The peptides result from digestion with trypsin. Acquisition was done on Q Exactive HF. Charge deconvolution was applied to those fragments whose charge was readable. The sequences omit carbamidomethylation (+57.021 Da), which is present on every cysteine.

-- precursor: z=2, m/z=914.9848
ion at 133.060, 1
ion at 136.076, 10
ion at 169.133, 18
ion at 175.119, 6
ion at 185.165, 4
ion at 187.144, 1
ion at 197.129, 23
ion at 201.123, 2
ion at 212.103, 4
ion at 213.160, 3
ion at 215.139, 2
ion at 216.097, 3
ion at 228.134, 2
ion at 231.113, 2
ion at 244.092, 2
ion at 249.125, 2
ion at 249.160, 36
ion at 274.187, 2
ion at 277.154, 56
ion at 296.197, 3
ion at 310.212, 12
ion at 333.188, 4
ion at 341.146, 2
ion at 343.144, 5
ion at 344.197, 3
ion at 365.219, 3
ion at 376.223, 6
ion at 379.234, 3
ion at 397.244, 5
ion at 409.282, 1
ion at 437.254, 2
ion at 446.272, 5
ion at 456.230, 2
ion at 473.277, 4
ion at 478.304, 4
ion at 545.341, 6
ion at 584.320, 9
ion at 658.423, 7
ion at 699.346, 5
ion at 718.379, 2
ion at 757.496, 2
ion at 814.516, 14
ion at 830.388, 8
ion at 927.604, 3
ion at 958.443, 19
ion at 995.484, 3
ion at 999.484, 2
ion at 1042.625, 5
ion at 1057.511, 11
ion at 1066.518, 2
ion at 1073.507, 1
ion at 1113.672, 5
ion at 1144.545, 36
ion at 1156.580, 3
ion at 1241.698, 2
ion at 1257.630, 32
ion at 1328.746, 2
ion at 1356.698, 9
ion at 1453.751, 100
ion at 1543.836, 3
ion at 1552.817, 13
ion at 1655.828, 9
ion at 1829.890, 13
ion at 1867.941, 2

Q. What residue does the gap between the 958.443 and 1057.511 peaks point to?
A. A residue mass of 99.068, that of valine (V), matches the observed gap of 99.068.

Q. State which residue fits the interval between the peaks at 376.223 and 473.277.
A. The spacing comes out at 97.054. That corresponds to proline (P), residue mass 97.053.

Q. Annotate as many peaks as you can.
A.
175.119  y1
274.187  y2
437.254  y3
584.320  y4
699.346  y5
830.388  y6
958.443  y7
1057.511  y8
1144.545  y9
1257.630  y10
1356.698  y11
1453.751  y12
1552.817  y13
277.154  b2
376.223  b3
473.277  b4
718.379  y12-H2O^2+
249.160  a2
169.133  internal VP-CO
185.165  internal IV-CO
197.129  internal VP
201.123  internal LS
213.160  internal IV
228.134  internal VQ
296.197  internal VPV
310.212  internal IVP
397.244  internal PVLS
409.282  internal IVPV
136.076  imm. Y

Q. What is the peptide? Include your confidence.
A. YIVPVLSVQMDFYVR
Match probability: 99%

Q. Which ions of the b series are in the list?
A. b2, b3 and b4.

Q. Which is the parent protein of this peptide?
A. tRNA (guanine(26)-N(2))-dimethyltransferase 1 (At5g15810, Q9LFU5), residues 276 to 290 (not unique: other genes encoding it, 6).

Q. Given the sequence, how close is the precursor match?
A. The expected m/z is 914.9869, making the error -2.3 ppm.